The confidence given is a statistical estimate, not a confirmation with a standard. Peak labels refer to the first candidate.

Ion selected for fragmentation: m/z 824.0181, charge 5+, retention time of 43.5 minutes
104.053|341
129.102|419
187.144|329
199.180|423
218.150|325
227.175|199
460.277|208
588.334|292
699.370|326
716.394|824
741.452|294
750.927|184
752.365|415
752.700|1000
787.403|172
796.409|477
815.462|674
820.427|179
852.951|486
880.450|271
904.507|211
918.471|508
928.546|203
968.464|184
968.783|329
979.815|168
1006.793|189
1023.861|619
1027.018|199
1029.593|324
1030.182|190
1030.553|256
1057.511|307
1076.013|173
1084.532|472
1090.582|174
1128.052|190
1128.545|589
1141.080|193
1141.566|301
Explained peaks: 218.150 = y2 +AK, 460.277 = y4 +LE, 588.334 = y5 +Q, 716.394 = y6 +Q, 815.462 = y7 +V, 928.546 = y8 +L, 1029.593 = y9 +T, 1027.018 = y18++, 1084.532 = y19++ +D, 227.175 = b2 +II, 741.452 = b7, 904.507 = b8 +Y, 796.409 = b14++, 852.951 = b15++ +L, 918.471 = b16++ +M, 129.102 = y1-H2O, 699.370 = y6-NH3, 1076.013 = y19-NH3++, 787.403 = b14-H2O++, 199.180 = a2, 104.053 = imm M
Potential peptides:
- IIKDGTIYWGKDNSLMIDNDMNNHNLATLVQQLEAK, probability 0.90
PTMs: none
Elemental formula: C179H287N49O58S2
Monoisotopic mass: 4115.0456 Da
Precursor mass error: +2.1 ppm
Matched intensity: 55%
Bond coverage: 15 of 35
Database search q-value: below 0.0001
Protein match: Biopolymer transport protein ExbD/TolR (Amuc_0546, B2UP14)
Position in protein: 68-103
Organism: Akkermansia muciniphila
Residues the ladder does not order: K3-I7, W9-S14, N19-A27, L33-E34, A35-K36

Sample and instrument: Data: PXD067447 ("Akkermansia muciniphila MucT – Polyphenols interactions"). Material from Akkermansia muciniphila ATCC BAA-835 was analysed. Sample conditions: strain: MucT (ATCC BAA-835); material: cells; medium: basal medium; treatment: vehicle control; time: 12 h. For digestion, trypsin was used. Instrument used: Orbitrap Exploris 480. Fragmentation used: HCD.